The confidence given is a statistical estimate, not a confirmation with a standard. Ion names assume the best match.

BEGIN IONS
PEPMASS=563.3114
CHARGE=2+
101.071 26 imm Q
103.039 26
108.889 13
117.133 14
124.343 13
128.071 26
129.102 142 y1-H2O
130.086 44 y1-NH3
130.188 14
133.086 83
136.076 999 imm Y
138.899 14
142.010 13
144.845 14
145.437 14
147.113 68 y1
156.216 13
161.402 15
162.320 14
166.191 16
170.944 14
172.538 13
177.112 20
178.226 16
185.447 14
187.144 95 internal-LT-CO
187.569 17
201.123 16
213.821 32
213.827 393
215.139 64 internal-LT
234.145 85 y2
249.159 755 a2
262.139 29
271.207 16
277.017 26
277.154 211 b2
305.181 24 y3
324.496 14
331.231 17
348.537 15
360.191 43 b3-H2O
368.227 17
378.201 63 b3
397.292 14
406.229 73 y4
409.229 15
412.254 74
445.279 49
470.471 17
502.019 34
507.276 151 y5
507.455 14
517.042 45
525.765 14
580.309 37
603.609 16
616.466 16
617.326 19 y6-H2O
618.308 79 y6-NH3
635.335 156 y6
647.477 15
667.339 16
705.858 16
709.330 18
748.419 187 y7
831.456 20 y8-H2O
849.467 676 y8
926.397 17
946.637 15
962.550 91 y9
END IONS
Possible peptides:
1) YLTLQTTASK (99%)
PTMs: none | Chemical formula: C50H84N12O17 | Calculated monoisotopic mass: 1124.6077 Da | Precursor mass error: +0.5 ppm | Share of listed intensity explained: 74% | Backbone bonds with an ion: 9 of 9 | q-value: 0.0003 | From protein: Sll0529 protein (sll0529, Q55517) | Protein positions: 61-70 | Observed mass: 1124.608 Da

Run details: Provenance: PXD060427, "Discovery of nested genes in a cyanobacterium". Source organism: Synechocystis sp. PCC 6803. The study combined ribosome profiling and deep proteomics to identify nested genes in the cyanobacterium Synechocystis sp. PCC 6803. FLAG-tagged proteins, including nested-gene products and their host-gene products, with sfGFP-FLAG as control, were expressed from a rhamnose-inducible plasmid and subjected to anti-FLAG co-immunoprecipitation in triplicate. Recorded for this sample: strain: PCC 6803 wild type; material: cells; genotype: wild type carrying rhamnose-inducible FLAG-tagged protein plasmid; medium: CD medium, high-density cultivation; time: 24 h after rhamnose induction; extract: anti-FLAG co-immunoprecipitation eluate. Protein cleavage by trypsin. What were the spectra measured on? Q Exactive HF. Note that fragments of known charge are reported as if singly charged.